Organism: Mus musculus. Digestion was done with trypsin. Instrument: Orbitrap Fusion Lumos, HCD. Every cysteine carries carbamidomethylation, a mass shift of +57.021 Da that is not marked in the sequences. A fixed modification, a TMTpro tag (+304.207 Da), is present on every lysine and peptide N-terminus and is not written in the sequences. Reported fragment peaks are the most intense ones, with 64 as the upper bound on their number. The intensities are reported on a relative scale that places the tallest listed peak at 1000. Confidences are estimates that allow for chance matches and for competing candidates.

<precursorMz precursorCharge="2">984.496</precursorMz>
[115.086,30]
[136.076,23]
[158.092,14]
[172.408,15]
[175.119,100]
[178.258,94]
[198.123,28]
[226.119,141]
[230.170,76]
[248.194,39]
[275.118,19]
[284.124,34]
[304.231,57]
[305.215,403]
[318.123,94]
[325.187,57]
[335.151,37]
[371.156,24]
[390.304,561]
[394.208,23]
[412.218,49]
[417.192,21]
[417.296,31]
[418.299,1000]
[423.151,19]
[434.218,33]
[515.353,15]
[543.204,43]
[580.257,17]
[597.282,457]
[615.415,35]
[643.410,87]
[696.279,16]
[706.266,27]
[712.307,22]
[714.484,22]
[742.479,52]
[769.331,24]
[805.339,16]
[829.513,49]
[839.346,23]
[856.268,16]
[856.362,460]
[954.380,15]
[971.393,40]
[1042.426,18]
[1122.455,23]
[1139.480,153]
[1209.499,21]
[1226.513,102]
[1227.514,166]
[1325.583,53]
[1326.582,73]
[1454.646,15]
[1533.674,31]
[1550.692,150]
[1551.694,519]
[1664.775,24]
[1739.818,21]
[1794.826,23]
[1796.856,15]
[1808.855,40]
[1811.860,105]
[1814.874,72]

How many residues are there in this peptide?
15 residues long.

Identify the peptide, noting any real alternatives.
LPQVSPADSGDYVCR
Posterior probability: 99%

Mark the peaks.
y1 175.119 | y2 335.151 | y3 434.218 | y4 597.282 | y5 712.307 | y6 769.331 | y7 856.362 | y8 971.393 | y9 1042.426 | y10 1139.480 | y11 1226.513 | y12 1325.583 | y14 1550.692 | b1 418.299 | b2 515.353 | b3 643.410 | b4 742.479 | b5 829.513 | y1-NH3 158.092 | y2-NH3 318.123 | y3-NH3 417.192 | y4-NH3 580.257 | y10-NH3 1122.455 | y14-NH3 1533.674 | a1 390.304 | a3 615.415 | a4 714.484 | int. PQ-CO 198.123 | int. PQ 226.119 | int. PAD 284.124 | int. PQV 325.187 | int. SPAD 371.156 | int. PQVS 412.218 | int. SGDY 423.151 | int. PADSGD 543.204 | Y immonium 136.076 | intact tag 305.215 | y12 13C 1326.582

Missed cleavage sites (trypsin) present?
No site was missed.

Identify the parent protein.
Basement membrane-specific heparan sulfate proteoglycan core protein (Hspg2, E9PZ16), residues 2103 to 2117.